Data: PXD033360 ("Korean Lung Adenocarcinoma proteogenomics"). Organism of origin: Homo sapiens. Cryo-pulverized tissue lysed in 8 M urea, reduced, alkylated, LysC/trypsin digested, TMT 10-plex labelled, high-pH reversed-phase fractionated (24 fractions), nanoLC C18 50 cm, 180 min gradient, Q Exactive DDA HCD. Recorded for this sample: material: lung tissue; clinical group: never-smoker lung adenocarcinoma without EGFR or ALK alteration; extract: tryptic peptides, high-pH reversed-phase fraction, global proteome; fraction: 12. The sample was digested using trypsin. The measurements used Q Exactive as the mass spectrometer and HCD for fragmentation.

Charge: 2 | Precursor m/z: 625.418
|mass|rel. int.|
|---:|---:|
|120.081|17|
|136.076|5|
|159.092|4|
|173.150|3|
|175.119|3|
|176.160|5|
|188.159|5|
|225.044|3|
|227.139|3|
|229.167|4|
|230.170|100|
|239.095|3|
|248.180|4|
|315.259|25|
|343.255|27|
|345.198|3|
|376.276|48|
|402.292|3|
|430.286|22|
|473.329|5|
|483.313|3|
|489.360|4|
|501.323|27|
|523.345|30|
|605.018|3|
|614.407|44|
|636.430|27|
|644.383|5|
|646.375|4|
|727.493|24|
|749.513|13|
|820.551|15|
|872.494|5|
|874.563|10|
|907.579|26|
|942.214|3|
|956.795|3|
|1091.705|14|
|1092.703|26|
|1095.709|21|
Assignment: [+229.1629]-LSALLFK[+229.1629] - moderate or [+229.1629]-LSAILFK[+229.1629] - very weak
The I/L forms fit the peaks equally well.
Fragment matches (first sequence): 120.081 = Imm-F, 230.170 = intact tag, 315.259 = a1, 343.255 = b1, 376.276 = y1, 402.292 = a2, 430.286 = b2, 473.329 = a3, 483.313 = b3-18, 501.323 = b3, 523.345 = y2, 614.407 = b4, 636.430 = y3, 727.493 = b5, 749.513 = y4, 820.551 = y5, 874.563 = b6, 907.579 = y6